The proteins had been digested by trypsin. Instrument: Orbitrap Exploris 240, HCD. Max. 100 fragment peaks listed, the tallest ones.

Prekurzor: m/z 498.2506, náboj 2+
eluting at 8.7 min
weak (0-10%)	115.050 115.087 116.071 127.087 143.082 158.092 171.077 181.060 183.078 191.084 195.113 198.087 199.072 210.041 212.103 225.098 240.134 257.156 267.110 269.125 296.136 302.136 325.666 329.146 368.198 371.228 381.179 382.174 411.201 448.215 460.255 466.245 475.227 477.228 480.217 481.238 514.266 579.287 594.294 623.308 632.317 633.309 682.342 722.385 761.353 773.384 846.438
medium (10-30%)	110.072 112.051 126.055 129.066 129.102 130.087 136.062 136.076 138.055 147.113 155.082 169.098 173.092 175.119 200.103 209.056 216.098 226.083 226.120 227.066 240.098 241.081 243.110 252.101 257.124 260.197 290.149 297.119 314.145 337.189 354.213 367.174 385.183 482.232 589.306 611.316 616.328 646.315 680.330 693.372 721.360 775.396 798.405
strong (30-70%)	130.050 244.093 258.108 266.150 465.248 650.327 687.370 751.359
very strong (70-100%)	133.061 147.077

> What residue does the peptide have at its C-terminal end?
Residue: glutamine (Q).

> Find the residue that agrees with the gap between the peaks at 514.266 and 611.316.
Subtraction gives 97.050, which matches the residue mass of proline (P) (97.053).

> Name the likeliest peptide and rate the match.
1) QNAAPPAAQQ (confidence 99%)

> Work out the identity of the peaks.
147.077 → y1 +Q
514.266 → y5
611.316 → y6 +P
682.342 → y7 +A
243.110 → b2 +QN
314.145 → b3 +A
385.183 → b4 +A
482.232 → b5 +P
579.287 → b6 +P
650.327 → b7 +A
721.360 → b8 +A
129.066 → y1-H2O
130.050 → y1-NH3
257.124 → y2-H2O
258.108 → y2-NH3
329.146 → y3-NH3
594.294 → y6-NH3
225.098 → b2-H2O
226.083 → b2-NH3
296.136 → b3-H2O
297.119 → b3-NH3
367.174 → b4-H2O
632.317 → b7-H2O
633.309 → b7-NH3
693.372 → a8
240.134 → int(AAP)
266.150 → int(APP)
337.189 → int(AAPP)
465.248 → int(PPAAQ)

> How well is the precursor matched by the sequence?
Error +3.5 ppm vs. calculated m/z 498.2489.